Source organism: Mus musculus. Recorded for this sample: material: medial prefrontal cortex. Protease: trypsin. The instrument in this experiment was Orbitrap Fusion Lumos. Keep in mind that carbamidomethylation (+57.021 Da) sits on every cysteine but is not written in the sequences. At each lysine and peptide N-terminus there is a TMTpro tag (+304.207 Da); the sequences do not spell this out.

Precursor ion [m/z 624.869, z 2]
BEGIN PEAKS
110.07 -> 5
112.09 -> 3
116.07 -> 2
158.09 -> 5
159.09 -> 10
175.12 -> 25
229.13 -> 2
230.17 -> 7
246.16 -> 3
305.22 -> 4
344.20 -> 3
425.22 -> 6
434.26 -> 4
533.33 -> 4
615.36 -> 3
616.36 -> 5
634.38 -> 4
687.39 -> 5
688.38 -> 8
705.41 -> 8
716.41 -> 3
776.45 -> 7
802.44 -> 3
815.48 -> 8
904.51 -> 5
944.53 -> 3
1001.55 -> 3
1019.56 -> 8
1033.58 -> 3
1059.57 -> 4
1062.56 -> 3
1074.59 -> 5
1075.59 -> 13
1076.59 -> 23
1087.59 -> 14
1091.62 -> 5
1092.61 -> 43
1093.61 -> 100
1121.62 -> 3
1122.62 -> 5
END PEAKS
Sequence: EVTAAQVAR (99%)
Molecular formula: C47[13C]7H94N14[15N]2O17; Theoretical neutral mass: 1247.7158 Da; Matched intensity: 24%; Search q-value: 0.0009; Protein: CCR4-NOT transcription complex subunit 1 (Cnot1, Q6ZQ08); Protein positions: 284-292; Organism: Mus musculus; Neutral mass: 1247.723 Da; Stretches of unproven order: none
Ion assignments:
BEGIN PEAKS
110.07 -> 5 [unassigned]
112.09 -> 3 [R-NH3 immonium]
116.07 -> 2 [unassigned]
158.09 -> 5 [y1-NH3]
159.09 -> 10 [unassigned]
175.12 -> 25 [y1]
229.13 -> 2 [y2-NH3]
230.17 -> 7 [unassigned]
246.16 -> 3 [y2]
305.22 -> 4 [cleaved tag]
344.20 -> 3 [unassigned]
425.22 -> 6 [unassigned]
434.26 -> 4 [b1]
533.33 -> 4 [b2]
615.36 -> 3 [y6]
616.36 -> 5 [unassigned]
634.38 -> 4 [b3]
687.39 -> 5 [unassigned]
688.38 -> 8 [unassigned]
705.41 -> 8 [b4]
716.41 -> 3 [y7]
776.45 -> 7 [b5]
802.44 -> 3 [unassigned]
815.48 -> 8 [y8]
904.51 -> 5 [b6]
944.53 -> 3 [unassigned]
1001.55 -> 3 [unassigned]
1019.56 -> 8 [unassigned]
1033.58 -> 3 [unassigned]
1059.57 -> 4 [unassigned]
1062.56 -> 3 [unassigned]
1074.59 -> 5 [unassigned]
1075.59 -> 13 [unassigned]
1076.59 -> 23 [unassigned]
1087.59 -> 14 [unassigned]
1091.62 -> 5 [unassigned]
1092.61 -> 43 [unassigned]
1093.61 -> 100 [unassigned]
1121.62 -> 3 [unassigned]
1122.62 -> 5 [unassigned]
END PEAKS